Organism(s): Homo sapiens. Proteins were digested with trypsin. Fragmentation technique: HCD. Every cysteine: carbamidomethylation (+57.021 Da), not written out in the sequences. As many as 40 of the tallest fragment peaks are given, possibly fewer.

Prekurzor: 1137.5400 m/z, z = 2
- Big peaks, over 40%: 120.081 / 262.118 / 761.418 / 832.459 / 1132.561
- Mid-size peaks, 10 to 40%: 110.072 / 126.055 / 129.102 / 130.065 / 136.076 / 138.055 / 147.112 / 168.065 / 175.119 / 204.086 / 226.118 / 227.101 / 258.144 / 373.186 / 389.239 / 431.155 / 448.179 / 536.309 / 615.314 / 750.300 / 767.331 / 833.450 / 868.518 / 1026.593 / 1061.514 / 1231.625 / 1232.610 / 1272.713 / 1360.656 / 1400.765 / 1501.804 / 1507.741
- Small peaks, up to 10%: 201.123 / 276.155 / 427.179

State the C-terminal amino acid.
K, lysine.

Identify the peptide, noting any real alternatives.
FNADYGVFEVANDAPQFLEK
Assignment confidence: very high, 99%
Alternatives: none

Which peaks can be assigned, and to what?
120.081	Imm-F
129.102	y1-H2O
136.076	Imm-Y
147.112	y1
226.118	PQ internal
258.144	y2-H2O
262.118	b2
276.155	y2
373.186	PQF internal
389.239	y3
431.155	b4-NH3
448.179	b4
536.309	y4
615.314	PQFLE internal
750.300	b7-NH3
761.418	y6
767.331	b7
832.459	y7
1061.514	y9
1132.561	y10
1231.625	y11
1360.656	y12
1507.741	y13